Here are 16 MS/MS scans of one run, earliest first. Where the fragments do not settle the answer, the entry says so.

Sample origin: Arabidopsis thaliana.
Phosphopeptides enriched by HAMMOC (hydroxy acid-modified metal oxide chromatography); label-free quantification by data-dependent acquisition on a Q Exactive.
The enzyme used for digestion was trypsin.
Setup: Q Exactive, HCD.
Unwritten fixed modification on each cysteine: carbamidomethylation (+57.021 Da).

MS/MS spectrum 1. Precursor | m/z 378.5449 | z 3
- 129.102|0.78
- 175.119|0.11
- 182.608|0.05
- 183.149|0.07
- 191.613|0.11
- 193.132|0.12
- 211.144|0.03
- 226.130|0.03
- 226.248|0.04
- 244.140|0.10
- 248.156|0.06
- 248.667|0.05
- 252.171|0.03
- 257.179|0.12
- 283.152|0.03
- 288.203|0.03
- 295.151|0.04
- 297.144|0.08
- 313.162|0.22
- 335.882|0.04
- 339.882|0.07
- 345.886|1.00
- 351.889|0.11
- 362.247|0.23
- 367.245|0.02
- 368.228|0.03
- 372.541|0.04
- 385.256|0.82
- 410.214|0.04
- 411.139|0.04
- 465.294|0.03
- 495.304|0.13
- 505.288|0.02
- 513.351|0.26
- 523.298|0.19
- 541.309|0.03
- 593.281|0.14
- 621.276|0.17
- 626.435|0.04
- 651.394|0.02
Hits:
* RSS[Phospho]PIKPIR (confidence 95%)
Annotated peaks: 175.119: y1 | 183.149: internal-PI-CO | 193.132: y3 2+ | 211.144: internal-PI | 226.130: b2-H2O | 244.140: b2 | 248.667: y4-NH3 2+ | 257.179: y4 2+ | 288.203: y2 | 313.162: b3-H3PO4 | 345.886: precursor-H3PO4 3+ | 362.247: y6 2+ | 367.245: y3-H2O | 368.228: y3-NH3 | 372.541: precursor-H2O 3+ | 385.256: y3 | 410.214: b4-H3PO4 | 411.139: b3 | 513.351: y4 | 523.298: b5-H3PO4 | 593.281: a5 | 621.276: b5 | 626.435: y5 | 651.394: b6-H3PO4

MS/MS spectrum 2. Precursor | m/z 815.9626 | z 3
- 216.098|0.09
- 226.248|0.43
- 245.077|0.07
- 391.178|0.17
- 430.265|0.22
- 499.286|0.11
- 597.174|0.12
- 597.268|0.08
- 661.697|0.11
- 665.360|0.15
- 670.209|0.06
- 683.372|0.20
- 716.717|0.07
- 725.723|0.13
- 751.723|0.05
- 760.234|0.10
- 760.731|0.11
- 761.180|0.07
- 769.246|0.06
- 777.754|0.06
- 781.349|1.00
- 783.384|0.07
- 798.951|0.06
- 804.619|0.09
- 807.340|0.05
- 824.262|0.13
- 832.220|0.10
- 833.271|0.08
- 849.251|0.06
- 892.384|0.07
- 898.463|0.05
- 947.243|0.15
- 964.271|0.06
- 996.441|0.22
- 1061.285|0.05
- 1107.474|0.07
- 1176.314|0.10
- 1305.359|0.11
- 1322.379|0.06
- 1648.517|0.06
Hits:
* QDHS[Phospho]DDADGGDEQSQPSS[Phospho]PSVK (confidence 90%)
Annotated peaks: 216.098: a2 | 245.077: internal-DE | 391.178: y7 2+ | 430.265: y4 | 499.286: y5-H3PO4 | 597.174: b11 2+ | 597.268: y5 | 661.697: b12 2+ | 683.372: y7-H3PO4 | 716.717: b13-H2O 2+ | 725.723: b13 2+ | 760.234: b14-H2O 2+ | 760.731: b14-NH3 2+ | 761.180: b6-NH3 | 769.246: b14 2+ | 781.349: y7 | 824.262: b15-H2O 2+ | 832.220: b7-NH3 | 833.271: b15 2+ | 849.251: b7 | 892.384: y8-NH3 | 898.463: y9-H3PO4 | 947.243: b8-NH3 | 964.271: b8 | 996.441: y9 | 1061.285: b10-NH3 | 1107.474: y10-NH3 | 1176.314: b11-NH3 | 1305.359: b12-NH3 | 1322.379: b12 | 1648.517: b15-NH3

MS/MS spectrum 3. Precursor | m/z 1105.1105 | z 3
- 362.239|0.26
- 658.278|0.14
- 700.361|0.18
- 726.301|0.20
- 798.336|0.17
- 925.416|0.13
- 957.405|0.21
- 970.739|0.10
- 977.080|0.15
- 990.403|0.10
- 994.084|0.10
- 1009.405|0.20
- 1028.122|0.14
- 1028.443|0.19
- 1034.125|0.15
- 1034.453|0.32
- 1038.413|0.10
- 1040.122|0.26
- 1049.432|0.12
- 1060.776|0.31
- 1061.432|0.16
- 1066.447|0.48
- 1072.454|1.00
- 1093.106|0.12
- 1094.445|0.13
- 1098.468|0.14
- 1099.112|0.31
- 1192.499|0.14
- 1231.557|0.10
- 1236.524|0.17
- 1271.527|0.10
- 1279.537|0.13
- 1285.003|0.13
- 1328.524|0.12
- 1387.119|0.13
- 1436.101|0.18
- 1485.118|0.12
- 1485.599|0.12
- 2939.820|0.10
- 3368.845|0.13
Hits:
* GGSSGPNTSSSNNNVEEEDRVGSSS[Phospho]PGS[Phospho]DSKK (confidence 40%)
* GGSSGPNTSSSNNNVEEEDRVGS[Phospho]SSPGS[Phospho]DSKK (confidence 10%)
Same sequence; the site is what is uncertain.
Annotated peaks, taking the likeliest candidate: 362.239: y3 | 658.278: b8 | 700.361: y7-H3PO4 | 726.301: y13 2+ | 798.336: y7 | 1072.454: precursor-H3PO4 3+ | 1099.112: precursor-H2O 3+ | 1192.499: y22-H3PO4 2+ | 1279.537: y24-H3PO4 2+ | 1285.003: y23 2+ | 1328.524: y24 2+

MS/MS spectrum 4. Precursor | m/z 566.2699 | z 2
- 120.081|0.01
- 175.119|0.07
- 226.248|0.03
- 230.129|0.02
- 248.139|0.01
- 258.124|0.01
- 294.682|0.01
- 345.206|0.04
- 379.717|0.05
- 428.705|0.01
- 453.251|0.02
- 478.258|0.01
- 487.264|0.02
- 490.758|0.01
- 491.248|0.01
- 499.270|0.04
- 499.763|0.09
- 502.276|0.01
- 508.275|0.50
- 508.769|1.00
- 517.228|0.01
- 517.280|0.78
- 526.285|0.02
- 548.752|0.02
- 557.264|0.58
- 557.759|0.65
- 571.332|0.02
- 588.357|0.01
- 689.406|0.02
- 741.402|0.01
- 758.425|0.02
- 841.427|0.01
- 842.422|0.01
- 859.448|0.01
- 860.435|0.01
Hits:
* QFS[Phospho]TGSLRR (confidence 65%)
* QFS[Phospho]TGSIRR (confidence 35%)
These differ only by I and L, which have the same mass.
Annotated peaks, taking the likeliest candidate: 120.081: imm. F | 175.119: y1 | 248.139: a2 | 258.124: b2-H2O | 294.682: y5 2+ | 345.206: y6 2+ | 379.717: y7-H3PO4 2+ | 428.705: y7 2+ | 453.251: y8-H3PO4 2+ | 517.280: precursor-H3PO4 2+ | 557.264: precursor-H2O 2+ | 557.759: precursor-NH3 2+ | 571.332: y5-NH3 | 588.357: y5 | 689.406: y6 | 758.425: y7-H3PO4 | 859.448: b8-H3PO4

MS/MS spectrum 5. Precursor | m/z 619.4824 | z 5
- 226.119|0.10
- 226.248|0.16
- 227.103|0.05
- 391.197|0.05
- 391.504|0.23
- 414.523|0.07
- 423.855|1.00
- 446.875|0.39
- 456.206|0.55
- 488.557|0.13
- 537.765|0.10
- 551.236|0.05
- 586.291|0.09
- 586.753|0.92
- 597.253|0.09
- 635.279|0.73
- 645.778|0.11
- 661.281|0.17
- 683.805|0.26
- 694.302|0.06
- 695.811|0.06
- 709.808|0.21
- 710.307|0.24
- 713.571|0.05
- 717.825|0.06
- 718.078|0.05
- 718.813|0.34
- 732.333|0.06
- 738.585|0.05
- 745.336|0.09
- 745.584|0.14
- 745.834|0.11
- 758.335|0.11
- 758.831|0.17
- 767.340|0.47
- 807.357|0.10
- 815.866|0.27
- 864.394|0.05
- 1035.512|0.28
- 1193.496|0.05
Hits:
* SPS[Phospho]PLHHHQAPPPPPPQSSFHHEQDQP (confidence 60%)
* S[Phospho]PSPLHHHQAPPPPPPQSSFHHEQDQP (confidence 25%)
Same sequence; the site is what is uncertain.
Annotated peaks, taking the likeliest candidate: 226.119: y2-H2O | 227.103: y2-NH3 | 391.504: b10 3+ | 423.855: b11 3+ | 456.206: b12 3+ | 488.557: b13 3+ | 537.765: b10-H3PO4 2+ | 551.236: b9 2+ | 586.291: b11-H3PO4 2+ | 586.753: b10 2+ | 597.253: y10-H2O 2+ | 635.279: b11 2+ | 661.281: y11-H2O 2+ | 683.805: b12 2+ | 709.808: y12-H2O 2+ | 710.307: y12-H2O 2+ iso1 | 718.813: y12 2+ | 732.333: b13 2+ | 758.335: y13-H2O 2+ | 758.831: y13-NH3 2+ | 767.340: y13 2+ | 807.357: y14-NH3 2+ | 815.866: y14 2+ | 864.394: y15 2+ | 1193.496: y10-H2O

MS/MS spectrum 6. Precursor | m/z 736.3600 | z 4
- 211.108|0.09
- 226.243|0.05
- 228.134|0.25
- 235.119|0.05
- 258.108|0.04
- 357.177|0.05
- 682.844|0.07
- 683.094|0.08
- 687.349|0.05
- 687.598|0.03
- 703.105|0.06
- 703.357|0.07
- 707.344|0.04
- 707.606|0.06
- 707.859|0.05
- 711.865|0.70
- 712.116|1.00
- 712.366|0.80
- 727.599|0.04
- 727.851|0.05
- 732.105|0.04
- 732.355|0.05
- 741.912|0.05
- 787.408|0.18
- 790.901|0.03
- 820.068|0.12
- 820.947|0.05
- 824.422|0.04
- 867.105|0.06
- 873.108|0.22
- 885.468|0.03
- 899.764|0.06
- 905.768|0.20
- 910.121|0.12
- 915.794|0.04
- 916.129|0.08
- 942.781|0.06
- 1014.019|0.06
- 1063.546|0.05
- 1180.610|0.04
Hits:
* VQEQPHVEQESAFSTRPS[Phospho]PARPVSAK (confidence 40%)
* VQEQPHVEQESAFSTRPSPARPVS[Phospho]AK (confidence 35%)
* VQEQPHVEQESAFS[Phospho]TRPSPARPVSAK (confidence 10%)
Same sequence; the site is what is uncertain.
Annotated peaks, taking the likeliest candidate: 211.108: b2-NH3 | 228.134: b2 | 357.177: b3 | 711.865: precursor-H3PO4 4+ | 712.116: precursor-H3PO4 4+ iso1 | 712.366: precursor-H3PO4 4+ iso2 | 732.105: precursor-NH3 4+ | 732.355: precursor-NH3 4+ iso1 | 741.912: y14-H3PO4 2+ | 790.901: y14 2+ | 820.068: y22 3+ | 820.947: y16-H3PO4 2+ | 885.468: y17-H3PO4 2+ | 905.768: y24 3+ | 1014.019: y19-H3PO4 2+ | 1063.546: y20-H3PO4 2+ | 1180.610: y22-H3PO4 2+

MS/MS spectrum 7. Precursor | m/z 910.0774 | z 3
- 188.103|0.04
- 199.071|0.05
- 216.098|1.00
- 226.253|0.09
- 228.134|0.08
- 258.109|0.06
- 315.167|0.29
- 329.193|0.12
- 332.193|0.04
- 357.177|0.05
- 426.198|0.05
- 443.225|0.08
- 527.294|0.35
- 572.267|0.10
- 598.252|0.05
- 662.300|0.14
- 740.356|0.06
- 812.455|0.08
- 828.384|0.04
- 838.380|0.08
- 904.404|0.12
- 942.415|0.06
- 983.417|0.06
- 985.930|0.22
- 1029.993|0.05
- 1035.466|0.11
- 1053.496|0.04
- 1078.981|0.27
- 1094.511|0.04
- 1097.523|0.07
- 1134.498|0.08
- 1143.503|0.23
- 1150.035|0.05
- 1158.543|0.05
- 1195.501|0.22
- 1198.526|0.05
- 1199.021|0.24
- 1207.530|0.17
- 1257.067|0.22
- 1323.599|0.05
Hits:
* SQVQESVSNDTMVKPDSSTT[Phospho]PTPGR (confidence 35%)
* SQVQESVSNDTMVKPDS[Phospho]STTPTPGR (confidence 25%)
* SQVQESVSNDTMVKPDSS[Phospho]TTPTPGR (confidence 25%)
* SQVQESVSNDTMVKPDSST[Phospho]TPTPGR (confidence 10%)
Same sequence; the site is what is uncertain.
Annotated peaks, taking the likeliest candidate: 188.103: a2 | 199.071: b2-NH3 | 216.098: b2 | 228.134: internal-QV | 258.109: internal-QE | 315.167: b3 | 329.193: y3 | 357.177: internal-VQE | 426.198: b4-NH3 | 443.225: b4 | 527.294: y5 | 572.267: b5 | 598.252: y11 2+ | 662.300: y12 2+ | 740.356: b7-H2O | 838.380: y23 3+ | 904.404: precursor-NH3 3+ | 942.415: y17 2+ | 983.417: y9 | 985.930: y18 2+ | 1029.993: y20-H3PO4 2+ | 1035.466: y19 2+ | 1078.981: y20 2+ | 1094.511: y21-H3PO4 2+ | 1097.523: y11-H3PO4 | 1134.498: y21-H2O 2+ | 1143.503: y21 2+ | 1158.543: y22-H3PO4 2+ | 1195.501: y11 | 1198.526: y22-H2O 2+ | 1199.021: y22-NH3 2+ | 1207.530: y22 2+ | 1257.067: y23 2+ | 1323.599: y12

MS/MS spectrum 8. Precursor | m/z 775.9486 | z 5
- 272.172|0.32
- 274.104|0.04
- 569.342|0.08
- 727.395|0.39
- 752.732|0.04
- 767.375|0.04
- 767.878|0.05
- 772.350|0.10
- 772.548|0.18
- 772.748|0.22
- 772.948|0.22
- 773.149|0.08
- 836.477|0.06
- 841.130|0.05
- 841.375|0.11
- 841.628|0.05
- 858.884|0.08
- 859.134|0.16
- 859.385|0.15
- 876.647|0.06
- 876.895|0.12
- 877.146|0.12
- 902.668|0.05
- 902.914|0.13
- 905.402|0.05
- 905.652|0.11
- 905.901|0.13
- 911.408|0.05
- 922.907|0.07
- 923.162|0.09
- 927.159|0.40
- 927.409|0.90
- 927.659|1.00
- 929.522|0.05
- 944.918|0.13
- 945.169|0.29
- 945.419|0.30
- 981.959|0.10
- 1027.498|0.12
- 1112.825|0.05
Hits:
* VASDAADESEHSSEQGQGKPLANSLSSAHLQSM[Oxidation]GT[Phospho]PR (confidence 35%)
* VASDAADESEHSSEQGQGKPLANSLSSAHLQS[Phospho]M[Oxidation]GTPR (confidence 20%)
Same sequence; the site is what is uncertain.
Annotated peaks, taking the likeliest candidate: 272.172: y2 | 772.350: precursor-H2O 5+ | 772.548: precursor-NH3 5+ | 772.748: precursor-NH3 5+ iso1 | 772.948: precursor-NH3 5+ iso2 | 773.149: precursor-NH3 5+ iso3 | 841.375: y15 2+ | 876.895: y16 2+ | 981.959: y18 2+

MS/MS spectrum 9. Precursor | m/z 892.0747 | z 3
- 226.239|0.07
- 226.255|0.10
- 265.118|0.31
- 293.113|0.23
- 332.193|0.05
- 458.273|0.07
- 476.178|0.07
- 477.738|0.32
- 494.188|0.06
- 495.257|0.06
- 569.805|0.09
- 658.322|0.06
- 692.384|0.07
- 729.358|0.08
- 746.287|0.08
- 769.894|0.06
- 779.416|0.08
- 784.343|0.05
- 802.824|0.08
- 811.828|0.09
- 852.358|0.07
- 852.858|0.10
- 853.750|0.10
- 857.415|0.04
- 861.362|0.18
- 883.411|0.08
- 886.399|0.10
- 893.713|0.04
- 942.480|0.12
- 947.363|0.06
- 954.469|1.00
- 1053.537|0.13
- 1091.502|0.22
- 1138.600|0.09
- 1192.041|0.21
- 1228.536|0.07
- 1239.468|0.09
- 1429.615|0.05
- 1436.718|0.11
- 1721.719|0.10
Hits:
* GGHNASM[Oxidation]IVSS[Phospho]PSTNPVYSPHPSVR (confidence 45%)
* GGHNASM[Oxidation]IVSSPS[Phospho]TNPVYSPHPSVR (confidence 20%)
* GGHNASM[Oxidation]IVS[Phospho]SPSTNPVYSPHPSVR (confidence 15%)
* GGHNASM[Oxidation]IVSSPST[Phospho]NPVYSPHPSVR (confidence 10%)
Same sequence; the site is what is uncertain.
Annotated peaks, taking the likeliest candidate: 458.273: y4 | 569.805: y10 2+ | 692.384: y6 | 779.416: y7 | 784.343: b8 | 883.411: b9 | 886.399: precursor-NH3 3+ | 942.480: y8 | 1138.600: y10

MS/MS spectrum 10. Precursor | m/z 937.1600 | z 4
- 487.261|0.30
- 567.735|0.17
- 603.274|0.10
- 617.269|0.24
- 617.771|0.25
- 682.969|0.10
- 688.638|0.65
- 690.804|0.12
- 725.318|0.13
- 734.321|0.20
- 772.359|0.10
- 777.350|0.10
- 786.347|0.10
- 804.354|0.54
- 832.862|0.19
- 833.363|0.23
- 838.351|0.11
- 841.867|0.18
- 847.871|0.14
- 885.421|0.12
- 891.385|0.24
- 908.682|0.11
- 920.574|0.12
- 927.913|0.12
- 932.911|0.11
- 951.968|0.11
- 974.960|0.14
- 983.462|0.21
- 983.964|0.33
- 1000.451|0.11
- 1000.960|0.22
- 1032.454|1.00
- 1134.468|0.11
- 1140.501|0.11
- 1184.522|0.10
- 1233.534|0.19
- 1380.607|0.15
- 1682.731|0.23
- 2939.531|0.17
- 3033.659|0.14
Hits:
* SSSQGHQQFM[Oxidation]VFSSQPNASSPPPHPPM[Oxidation]PSS[Phospho]PSQR (confidence 75%)
* SSSQGHQQFM[Oxidation]VFSSQPNASSPPPHPPM[Oxidation]PS[Phospho]SPSQR (confidence 15%)
Same sequence; the site is what is uncertain.
Annotated peaks, taking the likeliest candidate: 487.261: y4 | 567.735: b10 2+ | 617.269: b11 2+ | 617.771: b11 2+ iso1 | 688.638: y19 3+ | 690.804: b12 2+ | 725.318: b13-H2O 2+ | 734.321: b13 2+ | 772.359: y14-CH4SO 2+ | 804.354: y14 2+ | 832.862: b15-H2O 2+ | 833.363: b15-H2O 2+ iso1 | 838.351: y7 | 841.867: b15 2+ | 847.871: y15 2+ | 891.385: y16 2+ | 932.911: precursor-NH3 4+ | 983.462: y19-H3PO4 2+ | 983.964: y19-H3PO4 2+ iso1 | 1000.451: y19-CH4SO 2+ | 1000.960: y19-CH4SO 2+ iso1 | 1032.454: y19 2+ | 1134.468: b10 | 1233.534: b11 | 1380.607: b12 | 1682.731: b15

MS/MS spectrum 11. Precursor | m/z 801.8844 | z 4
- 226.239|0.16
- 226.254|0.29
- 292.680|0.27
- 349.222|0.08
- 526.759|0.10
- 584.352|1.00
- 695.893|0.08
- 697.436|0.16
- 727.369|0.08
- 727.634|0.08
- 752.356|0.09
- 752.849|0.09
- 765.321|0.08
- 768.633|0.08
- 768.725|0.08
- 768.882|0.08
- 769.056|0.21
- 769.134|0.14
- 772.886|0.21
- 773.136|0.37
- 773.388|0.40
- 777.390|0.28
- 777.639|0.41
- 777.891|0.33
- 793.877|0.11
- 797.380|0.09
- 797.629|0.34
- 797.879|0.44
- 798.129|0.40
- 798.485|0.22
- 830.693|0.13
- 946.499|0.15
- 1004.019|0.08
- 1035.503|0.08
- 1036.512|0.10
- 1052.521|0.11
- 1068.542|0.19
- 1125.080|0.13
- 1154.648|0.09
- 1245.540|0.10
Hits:
* NS[Phospho]SAEHHILEDNSNSVHVENLTLPSRPK (confidence 55%)
* NSS[Phospho]AEHHILEDNSNSVHVENLTLPSRPK (confidence 35%)
Same sequence; the site is what is uncertain.
Annotated peaks, taking the likeliest candidate: 292.680: y5 2+ | 349.222: y6 2+ | 584.352: y5 | 695.893: y12 2+ | 697.436: y6 | 765.321: b20 3+ | 777.390: precursor-H3PO4 4+ | 777.639: precursor-H3PO4 4+ iso1 | 777.891: precursor-H3PO4 4+ iso2 | 797.380: precursor-H2O 4+ | 797.629: precursor-NH3 4+ | 797.879: precursor-NH3 4+ iso1 | 798.129: precursor-NH3 4+ iso2 | 798.485: y7 | 946.499: y17 2+ | 1004.019: y18 2+ | 1068.542: y19 2+ | 1125.080: y20 2+ | 1154.648: y10 | 1245.540: b22-H2O 2+

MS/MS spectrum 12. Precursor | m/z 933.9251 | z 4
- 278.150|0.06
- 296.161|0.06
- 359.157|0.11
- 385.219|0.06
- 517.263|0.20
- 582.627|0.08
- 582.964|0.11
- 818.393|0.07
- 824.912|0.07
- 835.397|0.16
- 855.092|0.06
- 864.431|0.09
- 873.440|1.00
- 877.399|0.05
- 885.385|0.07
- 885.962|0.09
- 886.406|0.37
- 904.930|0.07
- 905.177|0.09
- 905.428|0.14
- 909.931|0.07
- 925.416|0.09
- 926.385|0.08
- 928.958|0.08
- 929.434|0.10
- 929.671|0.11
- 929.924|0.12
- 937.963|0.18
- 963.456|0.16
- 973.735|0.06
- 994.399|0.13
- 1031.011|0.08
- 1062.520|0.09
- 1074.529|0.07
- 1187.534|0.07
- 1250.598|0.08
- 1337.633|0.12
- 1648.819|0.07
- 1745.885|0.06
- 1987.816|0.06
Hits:
* TAGETS[Phospho]EEDGLKTDASSVEPPTLSSTVQSEAYHTK (confidence 45%)
* TAGETSEEDGLKT[Phospho]DASSVEPPTLSSTVQSEAYHTK (confidence 20%)
* TAGET[Phospho]SEEDGLKTDASSVEPPTLSSTVQSEAYHTK (confidence 15%)
Same sequence; the site is what is uncertain.
Annotated peaks, taking the likeliest candidate: 278.150: internal-PPT-H2O | 296.161: internal-PPT | 359.157: b4 | 385.219: y3 | 582.627: y16 3+ | 582.964: y16 3+ iso1 | 824.912: y15 2+ | 835.397: y7 | 855.092: y24 3+ | 864.431: y16-H2O 2+ | 873.440: y16 2+ | 928.958: y17-H2O 2+ | 929.671: precursor-NH3 4+ | 929.924: precursor-NH3 4+ iso1 | 937.963: y17 2+ | 963.456: y8 | 994.399: b19 2+ | 1031.011: y19 2+ | 1062.520: y9 | 1074.529: y20 2+ | 1187.534: y33 3+ | 1250.598: y11 | 1337.633: y12 | 1648.819: y15 | 1745.885: y16 | 1987.816: b19

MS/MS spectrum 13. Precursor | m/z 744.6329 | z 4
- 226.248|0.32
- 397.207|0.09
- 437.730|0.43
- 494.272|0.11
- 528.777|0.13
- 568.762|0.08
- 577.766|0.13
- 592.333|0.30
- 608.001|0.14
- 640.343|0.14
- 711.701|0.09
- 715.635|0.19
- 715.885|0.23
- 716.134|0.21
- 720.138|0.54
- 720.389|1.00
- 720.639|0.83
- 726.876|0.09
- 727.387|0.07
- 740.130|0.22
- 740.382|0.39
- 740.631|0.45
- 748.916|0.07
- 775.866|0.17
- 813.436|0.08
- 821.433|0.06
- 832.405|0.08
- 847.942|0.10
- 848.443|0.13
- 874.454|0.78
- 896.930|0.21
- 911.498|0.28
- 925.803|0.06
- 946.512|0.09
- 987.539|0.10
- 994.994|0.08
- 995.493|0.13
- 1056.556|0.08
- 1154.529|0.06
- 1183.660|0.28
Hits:
* LSSKLS[Phospho]GYHTPVEAIEPVIPHHELGGK (confidence 30%)
* LS[Phospho]SKLSGYHTPVEAIEPVIPHHELGGK (confidence 30%)
* LSS[Phospho]KLSGYHTPVEAIEPVIPHHELGGK (confidence 25%)
Same sequence; the site is what is uncertain.
Annotated peaks, taking the likeliest candidate: 397.207: internal-PVEA | 437.730: y8 2+ | 494.272: y9 2+ | 528.777: b10-H3PO4 2+ | 568.762: b10-H2O 2+ | 577.766: b10 2+ | 592.333: y11 2+ | 608.001: y17 3+ | 640.343: y6 | 720.138: precursor-H3PO4 4+ | 720.389: precursor-H3PO4 4+ iso1 | 720.639: precursor-H3PO4 4+ iso2 | 726.876: b14-H3PO4 2+ | 740.130: precursor-H2O 4+ | 740.382: precursor-NH3 4+ | 740.631: precursor-NH3 4+ iso1 | 748.916: y14 2+ | 775.866: b14 2+ | 813.436: y15 2+ | 832.405: b15 2+ | 847.942: b16-H3PO4 2+ | 848.443: b16-H3PO4 2+ iso1 | 874.454: y8 | 896.930: b16 2+ | 911.498: y17 2+ | 925.803: y25 3+ | 987.539: y9 | 994.994: b18 2+ | 995.493: b18 2+ iso1 | 1056.556: b10-H3PO4 | 1154.529: b10 | 1183.660: y11

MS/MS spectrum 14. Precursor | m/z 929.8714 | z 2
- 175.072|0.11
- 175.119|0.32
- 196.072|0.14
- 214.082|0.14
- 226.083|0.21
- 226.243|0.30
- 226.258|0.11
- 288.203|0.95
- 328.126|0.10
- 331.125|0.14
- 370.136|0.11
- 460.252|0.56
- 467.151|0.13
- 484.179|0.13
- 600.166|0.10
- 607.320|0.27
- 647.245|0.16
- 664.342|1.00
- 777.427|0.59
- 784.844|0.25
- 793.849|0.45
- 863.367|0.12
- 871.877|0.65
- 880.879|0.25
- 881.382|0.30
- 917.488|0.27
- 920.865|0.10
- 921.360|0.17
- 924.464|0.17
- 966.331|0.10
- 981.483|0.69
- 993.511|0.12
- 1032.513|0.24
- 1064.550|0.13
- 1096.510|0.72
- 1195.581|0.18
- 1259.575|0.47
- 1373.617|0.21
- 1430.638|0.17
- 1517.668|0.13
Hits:
* SSS[Phospho]SGNYDGM[Oxidation]LGFGDLR (confidence 90%)
* SSSS[Phospho]GNYDGM[Oxidation]LGFGDLR (confidence 5%)
Same sequence; the site is what is uncertain.
Annotated peaks, taking the likeliest candidate: 175.072: b2 | 175.119: y1 | 288.203: y2 | 331.125: b4-H3PO4 | 460.252: y4 | 600.166: b6 | 607.320: y5 | 664.342: y6 | 777.427: y7 | 793.849: y15-H3PO4 2+ | 880.879: precursor-H3PO4 2+ | 881.382: precursor-H3PO4 2+ iso1 | 917.488: y9-CH4SO | 920.865: precursor-H2O 2+ | 921.360: precursor-NH3 2+ | 924.464: y8 | 981.483: y9 | 1032.513: y10-CH4SO | 1096.510: y10 | 1195.581: y11-CH4SO | 1259.575: y11 | 1373.617: y12 | 1430.638: y13 | 1517.668: y14

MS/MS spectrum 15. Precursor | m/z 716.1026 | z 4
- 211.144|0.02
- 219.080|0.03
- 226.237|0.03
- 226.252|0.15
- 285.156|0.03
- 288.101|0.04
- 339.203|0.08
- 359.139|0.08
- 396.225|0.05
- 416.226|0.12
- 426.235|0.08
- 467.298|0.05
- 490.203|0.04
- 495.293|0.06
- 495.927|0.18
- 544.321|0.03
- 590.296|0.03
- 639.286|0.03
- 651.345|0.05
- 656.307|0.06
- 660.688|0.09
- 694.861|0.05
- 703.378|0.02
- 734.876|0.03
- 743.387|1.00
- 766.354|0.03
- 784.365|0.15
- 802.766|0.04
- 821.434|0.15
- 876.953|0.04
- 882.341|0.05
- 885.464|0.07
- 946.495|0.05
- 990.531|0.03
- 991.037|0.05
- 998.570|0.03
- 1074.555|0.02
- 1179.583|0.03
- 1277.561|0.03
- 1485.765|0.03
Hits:
* SMS[Phospho]APSLQPLQGVPSGGLQSSEVKPSGR (confidence 60%)
* SMSAPS[Phospho]LQPLQGVPSGGLQSSEVKPSGR (confidence 30%)
* S[Phospho]MSAPSLQPLQGVPSGGLQSSEVKPSGR (confidence 5%)
Same sequence; the site is what is uncertain.
Annotated peaks, taking the likeliest candidate: 211.144: internal-PL | 219.080: b2 | 285.156: internal-QGV | 288.101: b3-H3PO4 | 339.203: internal-LQP | 359.139: b4-H3PO4 | 396.225: internal-PLQG | 416.226: y4 | 426.235: internal-PSLQ | 495.293: internal-PLQGV | 495.927: y15 3+ | 544.321: y5 | 651.345: y13 2+ | 656.307: b7-H3PO4 | 660.688: y20 3+ | 694.861: y14 2+ | 703.378: y21 3+ | 734.876: y15-NH3 2+ | 743.387: y15 2+ | 784.365: b8-H3PO4 | 821.434: y17 2+ | 876.953: y18-NH3 2+ | 882.341: b8 | 885.464: y18 2+ | 946.495: y9 | 990.531: y20 2+ | 991.037: y20 2+ iso1 | 1074.555: y10 | 1179.583: b12-H3PO4 | 1277.561: b12 | 1485.765: y15

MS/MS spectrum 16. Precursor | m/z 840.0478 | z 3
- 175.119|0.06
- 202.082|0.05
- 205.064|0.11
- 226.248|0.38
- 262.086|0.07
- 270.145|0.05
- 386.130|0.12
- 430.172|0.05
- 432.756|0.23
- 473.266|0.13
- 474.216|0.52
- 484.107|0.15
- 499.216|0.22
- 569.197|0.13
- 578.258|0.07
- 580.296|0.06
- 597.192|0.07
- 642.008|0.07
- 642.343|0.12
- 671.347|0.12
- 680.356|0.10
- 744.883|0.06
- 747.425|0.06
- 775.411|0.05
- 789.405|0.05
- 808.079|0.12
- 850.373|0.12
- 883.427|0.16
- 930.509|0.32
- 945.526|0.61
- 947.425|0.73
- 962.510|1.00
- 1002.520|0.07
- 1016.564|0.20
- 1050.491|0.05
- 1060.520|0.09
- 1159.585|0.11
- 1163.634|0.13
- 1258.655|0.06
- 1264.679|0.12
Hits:
* LTS[Phospho]PVSSGQLLGM[Oxidation]GFPPGM[Oxidation]ESTGR (confidence 50%)
* LT[Phospho]SPVSSGQLLGM[Oxidation]GFPPGM[Oxidation]ESTGR (confidence 5%)
Same sequence; the site is what is uncertain.
Annotated peaks, taking the likeliest candidate: 175.119: y1 | 262.086: internal-GM[Oxidation]G | 474.216: y9 2+ | 578.258: b5 | 850.373: y8 | 883.427: y9-CH4SO | 947.425: y9 | 1050.491: b10